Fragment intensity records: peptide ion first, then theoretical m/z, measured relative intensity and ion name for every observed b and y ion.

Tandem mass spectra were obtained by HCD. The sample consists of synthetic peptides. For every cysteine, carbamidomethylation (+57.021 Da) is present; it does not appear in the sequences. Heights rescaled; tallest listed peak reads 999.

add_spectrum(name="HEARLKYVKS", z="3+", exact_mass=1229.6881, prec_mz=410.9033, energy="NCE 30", data=[(106.050, 494, "y(1)"), (234.145, 184, "y(2)"), (267.109, 230, "b(2)"), (368.217, 253, "b(6)++"), (449.748, 551, "b(7)++"), (482.801, 69, "y(8)++"), (499.283, 999, "b(8)++"), (547.322, 115, "y(9)++"), (563.330, 161, "b(9)++"), (624.372, 103, "y(5)"), (735.426, 138, "b(6)"), (898.489, 161, "b(7)"), (997.558, 92, "b(8)")])

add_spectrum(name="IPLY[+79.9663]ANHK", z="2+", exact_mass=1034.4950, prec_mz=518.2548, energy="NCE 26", data=[(147.113, 20, "y(1)"), (211.144, 50, "b(2)"), (413.186, 30, "y(6)++"), (461.713, 999, "y(7)++"), (469.252, 10, "y(4)"), (712.281, 60, "y(5)"), (825.365, 100, "y(6)"), (889.397, 10, "b(7)"), (922.418, 90, "y(7)")])

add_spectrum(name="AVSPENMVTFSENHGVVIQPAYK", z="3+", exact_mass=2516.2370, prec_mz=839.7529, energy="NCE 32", data=[(147.113, 140, "y(1)"), (171.113, 500, "b(2)"), (258.145, 170, "b(3)"), (310.176, 340, "y(2)"), (381.213, 50, "y(3)"), (478.266, 999, "y(4)"), (484.240, 20, "b(5)"), (556.317, 80, "y(10)++"), (606.325, 110, "y(5)"), (613.338, 30, "y(11)++"), (677.859, 30, "y(12)++"), (719.409, 150, "y(6)"), (721.375, 130, "y(13)++"), (729.324, 20, "b(7)"), (772.346, 30, "b(14)++"), (794.910, 170, "y(14)++"), (818.477, 220, "y(7)"), (828.392, 50, "b(8)"), (845.433, 400, "y(15)++"), (894.968, 320, "y(16)++"), (917.545, 70, "y(8)"), (960.488, 130, "y(17)++"), (974.567, 280, "y(9)"), (1017.509, 180, "y(18)++"), (1082.031, 110, "y(19)++"), (1111.626, 90, "y(10)"), (1130.557, 110, "y(20)++"), (1174.073, 50, "y(21)++"), (1225.669, 50, "y(11)"), (1354.711, 30, "y(12)"), (1441.743, 70, "y(13)"), (1588.812, 40, "y(14)"), (1689.859, 70, "y(15)"), (1788.928, 20, "y(16)")])

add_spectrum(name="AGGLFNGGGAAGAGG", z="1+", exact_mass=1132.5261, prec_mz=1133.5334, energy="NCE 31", data=[(261.119, 346, "y(4)"), (299.171, 615, "b(4)"), (332.156, 519, "y(5)"), (460.215, 480, "y(7)"), (560.283, 672, "b(6)"), (574.258, 999, "y(9)"), (617.304, 577, "b(7)"), (688.301, 672, "y(10)"), (802.384, 845, "b(10)"), (835.369, 480, "y(11)"), (873.421, 596, "b(11)"), (1001.480, 711, "b(13)")])